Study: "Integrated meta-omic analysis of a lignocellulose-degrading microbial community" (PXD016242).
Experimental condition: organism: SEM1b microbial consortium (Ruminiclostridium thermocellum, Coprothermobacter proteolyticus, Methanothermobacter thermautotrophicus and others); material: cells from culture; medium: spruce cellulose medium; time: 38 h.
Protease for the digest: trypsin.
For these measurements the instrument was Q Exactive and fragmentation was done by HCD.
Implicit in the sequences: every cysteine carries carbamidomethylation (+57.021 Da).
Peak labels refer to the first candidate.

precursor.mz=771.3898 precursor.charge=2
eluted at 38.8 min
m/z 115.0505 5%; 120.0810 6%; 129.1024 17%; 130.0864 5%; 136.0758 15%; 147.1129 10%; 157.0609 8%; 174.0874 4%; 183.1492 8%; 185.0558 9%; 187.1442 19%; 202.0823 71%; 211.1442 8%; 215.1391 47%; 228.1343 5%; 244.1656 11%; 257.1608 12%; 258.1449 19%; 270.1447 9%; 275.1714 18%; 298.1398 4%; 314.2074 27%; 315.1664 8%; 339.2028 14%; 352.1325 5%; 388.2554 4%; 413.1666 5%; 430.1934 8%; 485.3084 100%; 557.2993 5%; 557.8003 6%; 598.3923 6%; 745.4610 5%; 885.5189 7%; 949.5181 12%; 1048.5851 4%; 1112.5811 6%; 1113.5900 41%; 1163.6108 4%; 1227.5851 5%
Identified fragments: 147.11 (y1); 275.17 (y2); 388.26 (y3); 485.31 (y4); 598.39 (y5); 745.46 (y6); 949.52 (y8); 1112.58 (y9); 202.08 (b2); 315.17 (b3); 430.19 (b4); 129.10 (y1-H2O); 130.09 (y1-NH3); 257.16 (y2-H2O); 258.14 (y2-NH3); 885.52 (y8-CH4SO); 1048.59 (y9-CH4SO); 1163.61 (y10-CH4SO); 185.06 (b2-NH3); 298.14 (b3-NH3); 413.17 (b4-NH3); 174.09 (a2); 183.15 (int(IP-CO)); 211.14 (int(IP)); 228.13 (int(NL)); 339.20 (int(PIQ)); 352.13 (int(GM(ox)F)); 120.08 (F immonium); 136.08 (Y immonium)
Putative IDs:
* SNLDYGM(ox)FIPIQK [99%]
Precursor mass error: +3.6 ppm; Share of listed intensity explained: 69%; Backbone bonds with an ion: 10 of 12; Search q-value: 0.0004; From protein: Aminotransferase (dapL2, L7VT25); Location: 264-276; Species: Thermoclostridium stercorarium; Precursor neutral mass: 1540.765 Da